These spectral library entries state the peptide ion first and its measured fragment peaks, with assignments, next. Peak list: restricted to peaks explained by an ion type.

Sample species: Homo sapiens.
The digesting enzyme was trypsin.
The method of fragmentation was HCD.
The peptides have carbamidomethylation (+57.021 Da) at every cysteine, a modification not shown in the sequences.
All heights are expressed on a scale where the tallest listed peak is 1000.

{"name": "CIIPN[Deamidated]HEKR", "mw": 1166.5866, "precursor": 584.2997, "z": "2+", "peak_mz": [110.071, 133.043, 175.119, 246.127, 267.107, 274.122, 303.214, 350.145, 359.211, 387.206, 432.256, 552.291, 569.315, 607.284, 666.333, 684.341, 763.383, 764.365, 781.395, 876.472, 894.482, 1007.569], "ab": [56, 51, 67, 1000, 12, 585, 92, 14, 28, 36, 22, 20, 336, 22, 21, 121, 119, 40, 504, 21, 63, 10], "ann": ["immonium H", "a1", "y1", "a2", "int HE", "b2", "y2", "int PN[Deamidated]H", "a3", "b3", "y3", "y4-NH3", "y4", "int PN[Deamidated]HEK", "y5-H2O", "y5", "y6-H2O", "y6-NH3", "y6", "y7-H2O", "y7", "y8"]}
Confidence: 99%